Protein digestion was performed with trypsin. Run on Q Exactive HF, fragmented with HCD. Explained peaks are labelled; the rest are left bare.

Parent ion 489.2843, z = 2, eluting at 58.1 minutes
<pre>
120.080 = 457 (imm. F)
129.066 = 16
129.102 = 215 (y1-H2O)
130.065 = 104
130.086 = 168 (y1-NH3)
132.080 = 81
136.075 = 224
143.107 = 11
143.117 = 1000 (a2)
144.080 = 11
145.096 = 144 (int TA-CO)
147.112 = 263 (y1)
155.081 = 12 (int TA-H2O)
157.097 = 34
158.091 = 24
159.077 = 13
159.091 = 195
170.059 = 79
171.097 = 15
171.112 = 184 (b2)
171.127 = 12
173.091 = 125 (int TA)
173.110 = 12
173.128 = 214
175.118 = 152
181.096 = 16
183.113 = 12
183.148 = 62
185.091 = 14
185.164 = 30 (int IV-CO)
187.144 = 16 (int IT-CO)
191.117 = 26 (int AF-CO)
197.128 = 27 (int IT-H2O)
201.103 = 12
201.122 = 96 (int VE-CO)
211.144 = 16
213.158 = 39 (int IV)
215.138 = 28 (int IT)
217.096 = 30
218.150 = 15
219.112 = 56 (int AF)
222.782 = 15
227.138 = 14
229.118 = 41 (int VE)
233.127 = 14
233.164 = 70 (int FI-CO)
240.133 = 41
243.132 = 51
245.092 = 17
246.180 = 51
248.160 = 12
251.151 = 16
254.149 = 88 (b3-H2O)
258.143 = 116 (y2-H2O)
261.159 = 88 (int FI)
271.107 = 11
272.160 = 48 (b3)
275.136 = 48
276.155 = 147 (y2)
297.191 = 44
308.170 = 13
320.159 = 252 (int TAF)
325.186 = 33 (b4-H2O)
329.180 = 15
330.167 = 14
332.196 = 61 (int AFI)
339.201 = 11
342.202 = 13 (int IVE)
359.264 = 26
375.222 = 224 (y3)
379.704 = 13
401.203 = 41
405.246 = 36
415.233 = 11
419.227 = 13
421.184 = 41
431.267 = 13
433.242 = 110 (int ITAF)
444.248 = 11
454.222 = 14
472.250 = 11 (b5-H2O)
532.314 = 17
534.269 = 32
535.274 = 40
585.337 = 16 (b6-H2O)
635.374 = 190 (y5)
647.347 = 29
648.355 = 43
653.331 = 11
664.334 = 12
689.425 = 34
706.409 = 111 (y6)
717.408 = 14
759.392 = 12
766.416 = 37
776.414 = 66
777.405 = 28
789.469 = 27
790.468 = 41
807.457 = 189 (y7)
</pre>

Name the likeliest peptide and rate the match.
GITAFIVEK
Match confidence: 99%

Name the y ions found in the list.
y1, y2, y3, y5, y6 and y7.

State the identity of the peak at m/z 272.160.
Identity of m/z 272.160: b3 - the first 3 residues (GIT), charge 1+.